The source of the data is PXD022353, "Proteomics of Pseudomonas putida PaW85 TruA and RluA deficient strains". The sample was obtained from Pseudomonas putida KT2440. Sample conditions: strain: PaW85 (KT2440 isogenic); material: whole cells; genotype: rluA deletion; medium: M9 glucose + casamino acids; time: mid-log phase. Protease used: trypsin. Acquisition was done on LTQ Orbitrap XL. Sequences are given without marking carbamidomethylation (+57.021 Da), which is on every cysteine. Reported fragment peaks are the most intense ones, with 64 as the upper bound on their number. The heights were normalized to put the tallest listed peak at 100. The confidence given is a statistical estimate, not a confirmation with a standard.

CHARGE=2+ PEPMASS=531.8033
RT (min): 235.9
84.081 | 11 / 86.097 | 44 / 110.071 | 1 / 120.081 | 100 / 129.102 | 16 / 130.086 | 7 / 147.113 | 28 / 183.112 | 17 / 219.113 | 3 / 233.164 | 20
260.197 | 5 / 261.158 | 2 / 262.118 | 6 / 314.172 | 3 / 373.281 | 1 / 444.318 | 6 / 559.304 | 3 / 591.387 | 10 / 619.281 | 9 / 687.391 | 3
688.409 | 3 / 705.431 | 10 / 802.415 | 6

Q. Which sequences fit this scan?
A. (-17.03)-QVFNFALIK [probable, 85%]; (-17.03)-QVFNFALLK [unlikely, 10%]
The I/L forms fit the peaks equally well.

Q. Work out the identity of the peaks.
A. y1 147.11, y2 260.20, y3 373.28, y4 444.32, y5 591.39, y6 705.43, b5 619.28, y1-H2O 129.10, y1-NH3 130.09, y6-NH3 688.41, a2 183.11, internal-FA 219.11, internal-FN 262.12, immonium K-NH3 84.08, immonium L/I 86.10, immonium F 120.08

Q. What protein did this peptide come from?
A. Beta-ketoacyl-acyl-carrier-protein synthase I (PP_4379, Q88ES4), residues 204 to 212.

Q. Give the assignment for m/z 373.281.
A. The identity of the m/z 373.281 peak is y3: the last 3 residues (LIK), charge 1+.

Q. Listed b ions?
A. b5.